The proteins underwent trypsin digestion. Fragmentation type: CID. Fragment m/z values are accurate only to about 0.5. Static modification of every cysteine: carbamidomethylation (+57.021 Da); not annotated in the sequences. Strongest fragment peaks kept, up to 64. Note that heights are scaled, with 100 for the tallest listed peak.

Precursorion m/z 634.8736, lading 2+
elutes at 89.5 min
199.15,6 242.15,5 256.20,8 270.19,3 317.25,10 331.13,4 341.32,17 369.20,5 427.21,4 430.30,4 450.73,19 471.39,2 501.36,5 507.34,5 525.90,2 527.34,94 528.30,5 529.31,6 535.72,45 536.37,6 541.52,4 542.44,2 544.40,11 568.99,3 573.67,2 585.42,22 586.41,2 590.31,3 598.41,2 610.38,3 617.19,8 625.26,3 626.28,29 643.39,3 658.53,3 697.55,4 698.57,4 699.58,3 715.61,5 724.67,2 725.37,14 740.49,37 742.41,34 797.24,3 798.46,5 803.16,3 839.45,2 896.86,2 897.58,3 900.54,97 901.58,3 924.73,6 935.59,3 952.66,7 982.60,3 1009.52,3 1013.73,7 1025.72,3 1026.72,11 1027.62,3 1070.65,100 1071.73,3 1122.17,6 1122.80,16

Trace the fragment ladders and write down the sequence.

The precursor has m/z 634.8736 and charge 2+, which gives a neutral mass of 1267.733 Da.

y ions: C-terminus first, starting mass water plus a proton (19.018):
y? 317.25: +298.23 = a gap, left open
y? 430.30: +113.05 = L/I
y? 527.34: +97.04 = P
y? 740.49: +213.15 = a gap that fits G + R, or N + V (order open)
y? 900.54: +160.05 = C(+57.02)
y? 1013.73: +113.19 = L/I
y? 1070.65: +56.92 = G
The last y ion falls 198.09 short of MH+, which corresponds to a gap that fits P + T, or V + V (order open)

b series from the N-terminal end, starting value H+ (1.007):
b2 199.15: +198.14 = a gap that fits P + T, or V + V (order open)
b3 256.20: +57.05 = G
b4 369.20: +113.00 = L/I
b5 529.31: +160.11 = C(+57.02)
b6 643.39: +114.08 = N
b7 742.41: +99.02 = V
b8 839.45: +97.04 = P
b9 952.66: +113.21 = L/I
b10 1009.52: +56.86 = G
b11 1122.80: +113.28 = L/I
Delta (MH+ - H2O - last b): 127.93 = K/Q

Partial sequence: {198.14}GLCNVPLGL(K/Q). L is written for L/I.

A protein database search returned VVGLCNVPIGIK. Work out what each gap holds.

198.14 = VV (calculated 198.137)
The whole peptide comes to 1267.732 Da, against 1267.733 measured.

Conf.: very high
Interpreted peaks: 1070.65 y10 | 900.54 y8 | 527.34 y5 | 535.72 y10^2 | 740.49 y7 | 742.41 b7 | 585.42 y11^2 | 450.73 y8^2 | 341.32 a4 | 1122.80 b11 | 725.37 b7-NH3 | 317.25 y3 | 256.20 b3 | 952.66 b9 | 1013.73 y9 | 199.15 b2 | 529.31 b5 | 501.36 a5 | 528.30 y5 13C | 507.34 y9^2 | 369.20 b4 | 242.15 y2-H2O | 430.30 y4 | 1009.52 b10 | 1071.73 y10 13C | 901.58 y8 13C | 643.39 b6 | 935.59 b9-NH3 | 625.26 b6-H2O | 839.45 b8